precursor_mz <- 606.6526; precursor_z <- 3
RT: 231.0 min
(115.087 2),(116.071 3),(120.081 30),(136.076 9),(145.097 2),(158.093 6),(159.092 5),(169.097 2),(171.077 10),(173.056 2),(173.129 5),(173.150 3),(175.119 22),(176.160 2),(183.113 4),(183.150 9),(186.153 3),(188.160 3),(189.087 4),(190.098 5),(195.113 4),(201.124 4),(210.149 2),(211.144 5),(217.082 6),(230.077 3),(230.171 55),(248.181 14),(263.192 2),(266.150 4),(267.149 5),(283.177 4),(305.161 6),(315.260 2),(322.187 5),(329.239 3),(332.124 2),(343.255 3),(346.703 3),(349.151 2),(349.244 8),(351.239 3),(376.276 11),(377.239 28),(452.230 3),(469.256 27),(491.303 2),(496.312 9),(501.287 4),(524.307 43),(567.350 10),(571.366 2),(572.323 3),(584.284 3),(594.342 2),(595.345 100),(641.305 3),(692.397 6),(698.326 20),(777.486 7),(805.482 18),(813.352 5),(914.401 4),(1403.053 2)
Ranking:
1. [TMT6plex]-FFAPLVTDGGDFFR (prob. 0.99)
PTMs: a TMT 6/10/11-plex tag on the N-terminus | Formula: C85[13C]4H125N18[15N]O22 | Calculated monoisotopic mass: 1816.9351 Da | Precursor mass error: +0.5 ppm | Explained intensity: 79% | Bonds covered: 13 of 13 | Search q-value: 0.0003 | Stretches of unproven order: none
What each peak is: imm F 120.08, y1-NH3 158.09, internal-AP 169.10, internal-DG 173.06, internal-VT-CO 173.13, y1 175.12, internal-VT-H2O 183.11, internal-PL-CO 183.15, internal-TD-CO 189.09, internal-VT 201.12, internal-PL 211.14, internal-TD 217.08, internal-DGG 230.08, whole tag 230.17, y2-NH3 305.16, y2 322.19, a1 349.24, b1 377.24, y3-NH3 452.23, y3 469.26, a2 496.31, b2 524.31, a3 567.35, y4 584.28, b3 595.35, y5 641.31, b4 692.40, y6 698.33, a5 777.49, b5 805.48, y7 813.35, y8 914.40

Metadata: organism=Emiliania huxleyi. Protein digestion was performed with trypsin. MS/MS on Q Exactive HF, fragmentation by HCD.